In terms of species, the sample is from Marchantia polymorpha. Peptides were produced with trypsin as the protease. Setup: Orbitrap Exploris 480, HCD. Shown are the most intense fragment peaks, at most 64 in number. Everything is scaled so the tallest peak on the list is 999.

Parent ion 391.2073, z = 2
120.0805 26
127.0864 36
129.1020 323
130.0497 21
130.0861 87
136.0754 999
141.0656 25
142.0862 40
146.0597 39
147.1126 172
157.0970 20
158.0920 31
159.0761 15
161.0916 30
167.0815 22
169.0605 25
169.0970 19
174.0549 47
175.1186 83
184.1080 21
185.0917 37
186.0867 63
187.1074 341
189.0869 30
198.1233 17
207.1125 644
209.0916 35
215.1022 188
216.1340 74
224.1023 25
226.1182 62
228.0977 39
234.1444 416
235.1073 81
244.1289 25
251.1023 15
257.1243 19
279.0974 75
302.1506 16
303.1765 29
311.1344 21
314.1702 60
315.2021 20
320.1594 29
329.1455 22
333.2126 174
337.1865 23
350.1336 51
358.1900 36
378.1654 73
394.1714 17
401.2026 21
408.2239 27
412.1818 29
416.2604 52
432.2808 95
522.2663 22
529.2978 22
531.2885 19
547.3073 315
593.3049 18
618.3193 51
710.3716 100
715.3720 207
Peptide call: AYDVVSK
P(correct): 99%
Modifications: none | Elemental formula: C35H56N8O12 | Calculated monoisotopic mass: 780.4018 Da | Precursor error: -2.2 ppm | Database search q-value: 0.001 | Order not fixed by the main ion series: none
Ion assignments:
120.0805 26 ?
127.0864 36 ?
129.1020 323 y1-H2O
130.0497 21 ?
130.0861 87 y1-NH3
136.0754 999 imm. Y
141.0656 25 ?
142.0862 40 ?
146.0597 39 ?
147.1126 172 y1
157.0970 20 ?
158.0920 31 ?
159.0761 15 ?
161.0916 30 ?
167.0815 22 ?
169.0605 25 ?
169.0970 19 internal VS-H2O
174.0549 47 ?
175.1186 83 ?
184.1080 21 ?
185.0917 37 ?
186.0867 63 ?
187.1074 341 internal VS
189.0869 30 ?
198.1233 17 ?
207.1125 644 a2
209.0916 35 ?
215.1022 188 internal DV
216.1340 74 y2-H2O
224.1023 25 ?
226.1182 62 ?
228.0977 39 ?
234.1444 416 y2
235.1073 81 b2
244.1289 25 ?
251.1023 15 internal YD-CO
257.1243 19 ?
279.0974 75 internal YD
302.1506 16 ?
303.1765 29 ?
311.1344 21 ?
314.1702 60 internal DVV
315.2021 20 y3-H2O
320.1594 29 ?
329.1455 22 ?
333.2126 174 y3
337.1865 23 ?
350.1336 51 b3
358.1900 36 ?
378.1654 73 internal YDV
394.1714 17 ?
401.2026 21 internal DVVS
408.2239 27 ?
412.1818 29 ?
416.2604 52 ?
432.2808 95 y4
522.2663 22 ?
529.2978 22 y5-H2O
531.2885 19 ?
547.3073 315 y5
593.3049 18 ?
618.3193 51 ?
710.3716 100 y6
715.3720 207 ?